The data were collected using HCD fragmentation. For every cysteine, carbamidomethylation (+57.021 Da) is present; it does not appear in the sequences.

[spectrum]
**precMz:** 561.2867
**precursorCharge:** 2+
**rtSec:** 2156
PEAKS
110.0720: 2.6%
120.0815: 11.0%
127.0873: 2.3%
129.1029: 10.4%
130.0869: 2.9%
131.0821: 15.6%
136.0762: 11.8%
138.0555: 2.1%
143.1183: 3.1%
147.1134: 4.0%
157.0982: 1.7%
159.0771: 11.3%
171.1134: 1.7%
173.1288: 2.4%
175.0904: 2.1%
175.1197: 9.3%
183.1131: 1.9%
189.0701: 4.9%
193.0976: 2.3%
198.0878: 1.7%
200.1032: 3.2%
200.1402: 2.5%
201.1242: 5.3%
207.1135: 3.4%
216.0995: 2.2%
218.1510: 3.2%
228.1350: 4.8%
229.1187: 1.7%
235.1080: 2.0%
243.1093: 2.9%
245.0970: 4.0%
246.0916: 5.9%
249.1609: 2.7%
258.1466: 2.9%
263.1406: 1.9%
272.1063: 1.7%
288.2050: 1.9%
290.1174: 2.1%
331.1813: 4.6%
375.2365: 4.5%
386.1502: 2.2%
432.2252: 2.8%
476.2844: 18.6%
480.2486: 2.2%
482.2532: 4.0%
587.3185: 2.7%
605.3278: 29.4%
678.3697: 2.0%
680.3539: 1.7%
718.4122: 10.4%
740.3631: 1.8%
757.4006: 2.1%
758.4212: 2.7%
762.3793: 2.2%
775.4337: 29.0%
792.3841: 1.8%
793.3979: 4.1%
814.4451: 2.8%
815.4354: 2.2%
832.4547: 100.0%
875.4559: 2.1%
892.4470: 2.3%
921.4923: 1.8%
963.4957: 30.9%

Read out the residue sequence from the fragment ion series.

The precursor m/z of 561.2867 at charge 2+ translates to a neutral mass of 1120.559 Da.

y series, C-terminal residue first, counted from water plus a proton (19.018):
y1 175.1197: +156.1019 = R
y2 288.2050: +113.0853 = L/I
y3 375.2365: +87.0315 = S
y4 476.2844: +101.0479 = T
y5 605.3278: +129.0434 = E
y6 718.4122: +113.0844 = L/I
y7 775.4337: +57.0215 = G
y8 832.4547: +57.0210 = G
y9 963.4957: +131.0410 = M
Last y ion to whole peptide (MH+): 158.07 = a gap consistent with A + S, or G + T

b series, reading in from the N-terminus, initial value a proton (1.007):
b2 159.0771: +158.0698 = a gap consistent with A + S, or G + T
b3 290.1174: +131.0403 = M

Sequence with mass gaps: [158.0698]MGGLETSLR. Read L as L or I.

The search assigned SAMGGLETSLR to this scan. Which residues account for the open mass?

158.0698 = SA (calculated 158.069)
Whole peptide: calculated 1120.555 Da, measured 1120.559.

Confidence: near certain, 99%
Peak labels:
131.08: a_2+
143.12: internal GL-CO
159.08: b_2+
171.11: internal GL
173.13: internal SL-CO
175.12: y_1+
183.11: internal SL-H2O
189.07: internal MG
201.12: internal SL
228.14: internal GGL
246.09: internal MGG
272.11: b_3-H2O+
288.21: y_2+
290.12: b_3+
375.24: y_3+
386.15: b_5-H2O+
476.28: y_4+
482.25: y_9++
587.32: y_5-H2O+
605.33: y_5+
718.41: y_6+
775.43: y_7+
814.45: y_8-H2O+
815.44: y_8-NH3+
832.45: y_8+
963.50: y_9+